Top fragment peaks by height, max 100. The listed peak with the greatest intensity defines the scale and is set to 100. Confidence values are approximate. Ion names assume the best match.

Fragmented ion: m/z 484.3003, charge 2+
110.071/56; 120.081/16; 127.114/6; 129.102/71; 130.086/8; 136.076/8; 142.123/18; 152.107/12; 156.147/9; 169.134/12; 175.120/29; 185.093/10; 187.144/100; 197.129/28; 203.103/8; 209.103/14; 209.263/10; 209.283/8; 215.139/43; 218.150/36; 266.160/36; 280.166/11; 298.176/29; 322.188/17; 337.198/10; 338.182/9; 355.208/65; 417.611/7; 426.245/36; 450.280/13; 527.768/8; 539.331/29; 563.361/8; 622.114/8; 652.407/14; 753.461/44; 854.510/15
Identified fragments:
mz,ion
218.15,y2 +KA
355.21,y3 +H
426.25,y4 +A
539.33,y5 +L
652.41,y6 +L
753.46,y7 +T
854.51,y8 +T
215.14,b2 +LT
337.20,y3-H2O
338.18,y3-NH3
197.13,b2-H2O
298.18,b3-H2O
187.14,a2
185.09,int(TT-H2O)
203.10,int(TT)
209.10,int(AH)
266.16,int(HK)
322.19,int(LAH)
450.28,int(LAHK)
110.07,Imm-H
Candidates:
- LTTLLAHKA	confident, 99%
PTMs: none
Calculated mass: 966.5862 Da
Mass error: -0.2 ppm
Share of listed intensity explained: 71%
Bond coverage: 7 of 8
Protein match: WD repeat-containing protein 91 (WDR91, A4D1P6)
Taxon: Homo sapiens
Observed mass: 966.586 Da

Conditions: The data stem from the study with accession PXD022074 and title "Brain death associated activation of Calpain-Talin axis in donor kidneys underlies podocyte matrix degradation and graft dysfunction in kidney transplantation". Species of origin: Homo sapiens. The peptides come from proteins digested with trypsin. The instrument used was Q Exactive HF.